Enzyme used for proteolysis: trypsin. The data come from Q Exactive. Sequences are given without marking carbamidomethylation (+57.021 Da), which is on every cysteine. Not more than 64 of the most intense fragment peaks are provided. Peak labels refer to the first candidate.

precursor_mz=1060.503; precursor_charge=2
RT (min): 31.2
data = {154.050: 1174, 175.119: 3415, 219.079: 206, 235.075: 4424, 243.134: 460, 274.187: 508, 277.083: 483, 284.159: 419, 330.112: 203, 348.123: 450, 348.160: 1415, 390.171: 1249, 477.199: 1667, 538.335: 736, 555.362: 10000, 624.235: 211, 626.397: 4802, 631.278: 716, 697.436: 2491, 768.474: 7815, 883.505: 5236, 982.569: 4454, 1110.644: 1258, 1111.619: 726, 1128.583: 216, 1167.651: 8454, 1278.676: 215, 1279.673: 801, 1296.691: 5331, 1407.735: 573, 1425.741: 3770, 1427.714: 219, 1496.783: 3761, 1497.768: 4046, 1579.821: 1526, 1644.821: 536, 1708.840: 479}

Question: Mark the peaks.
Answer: 175.119 y_1, 219.079 int M[+15.9949]A, 235.075 b_2, 243.134 int LE, 274.187 y_2, 284.159 b_3-CH4SO, 330.112 int EM[+15.9949]A-H2O, 348.123 int EM[+15.9949]A, 348.160 b_3, 390.171 int M[+15.9949]LE, 477.199 b_4, 538.335 y_5-NH3, 555.362 y_5, 624.235 b_5, 626.397 y_6, 631.278 b_6-CH4SO, 697.436 y_7, 768.474 y_8, 883.505 y_9, 982.569 y_10, 1167.651 y_12, 1278.676 y_13-H2O, 1279.673 y_13-NH3, 1296.691 y_13, 1407.735 y_14-H2O, 1425.741 y_14, 1496.783 y_15

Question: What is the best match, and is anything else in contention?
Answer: SM[+15.9949]LEM[+15.9949]AEEGQVDAAAPAIVR
Probability correct: 0.99

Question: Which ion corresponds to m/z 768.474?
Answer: Ion: y_8. m/z: 768.474. Corresponds to the last 8 residues (AAAPAIVR), charge 1+.

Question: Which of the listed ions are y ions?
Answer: y1, y2, y5, y6, y7, y8, y9, y10, y12, y13, y14 and y15.